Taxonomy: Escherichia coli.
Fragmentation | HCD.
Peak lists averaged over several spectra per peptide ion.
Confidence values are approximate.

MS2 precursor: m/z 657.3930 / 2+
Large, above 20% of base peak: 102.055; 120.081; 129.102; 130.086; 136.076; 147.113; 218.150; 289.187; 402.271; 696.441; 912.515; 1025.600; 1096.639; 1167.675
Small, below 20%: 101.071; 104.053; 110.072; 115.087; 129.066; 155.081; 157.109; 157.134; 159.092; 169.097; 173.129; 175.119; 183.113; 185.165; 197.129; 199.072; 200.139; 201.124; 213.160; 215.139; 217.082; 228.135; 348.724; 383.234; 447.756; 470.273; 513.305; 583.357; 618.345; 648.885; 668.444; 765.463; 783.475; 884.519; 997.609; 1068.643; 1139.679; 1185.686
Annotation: {"y1 +K": 147.113, "y2 +A": 218.150, "y3 +A": 289.187, "y4 +L": 402.271, "y6 +SE": 618.345, "b4": 470.273, "b5 +I": 583.357, "b6 +I": 696.441, "b6(2+)": 348.724, "b7 +S": 783.475, "b8 +E": 912.515, "b9 +L": 1025.600, "b9(2+)": 513.305, "b10 +A": 1096.639, "b11 +A": 1167.675, "y1-H2O": 129.102, "y1-NH3": 130.086, "y2-H2O": 200.139, "y2-NH3": 201.124, "b7-H2O": 765.463, "b7-H2O(2+)": 383.234, "b8-H2O(2+)": 447.756, "a6": 668.444, "a8": 884.519, "a9": 997.609, "a10": 1068.643, "a11": 1139.679, "precursor-NH3(2+)": 648.885, "int(SE-H2O)": 199.072, "int(SE)": 217.082, "immonium E": 102.055}
Interpretation: RALEIISELAAK (confidence 99%)
Calculated mass: 1312.7715 Da | Order taken from the database: R1-E4